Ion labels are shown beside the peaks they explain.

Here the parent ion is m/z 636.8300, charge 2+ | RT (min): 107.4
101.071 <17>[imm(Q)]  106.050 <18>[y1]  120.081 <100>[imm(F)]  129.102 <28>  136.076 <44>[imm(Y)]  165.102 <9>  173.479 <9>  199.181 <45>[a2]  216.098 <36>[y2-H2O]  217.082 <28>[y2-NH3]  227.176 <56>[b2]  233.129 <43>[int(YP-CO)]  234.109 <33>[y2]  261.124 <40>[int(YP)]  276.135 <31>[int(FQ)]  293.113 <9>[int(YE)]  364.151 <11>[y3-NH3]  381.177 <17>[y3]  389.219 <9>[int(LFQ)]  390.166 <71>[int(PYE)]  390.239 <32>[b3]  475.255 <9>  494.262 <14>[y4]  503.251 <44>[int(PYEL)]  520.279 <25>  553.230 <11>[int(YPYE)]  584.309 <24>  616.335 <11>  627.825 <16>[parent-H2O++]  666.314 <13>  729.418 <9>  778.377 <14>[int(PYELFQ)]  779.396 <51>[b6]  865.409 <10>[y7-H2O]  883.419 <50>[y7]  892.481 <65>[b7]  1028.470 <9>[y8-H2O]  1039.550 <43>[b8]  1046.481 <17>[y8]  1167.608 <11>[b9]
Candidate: ILYPYELFQS
Est. probability: 0.99
PTMs: none
Elemental formula: C63H89N11O17
Bonds covered: 6 of 9
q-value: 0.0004
Protein match: Lysine-specific demethylase 5A (KDM5A, P29375)
Species: Homo sapiens

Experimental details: Organism of origin: Homo sapiens. No protease digestion was performed before the peptides were measured. Instrument = Orbitrap Fusion; fragmentation = HCD.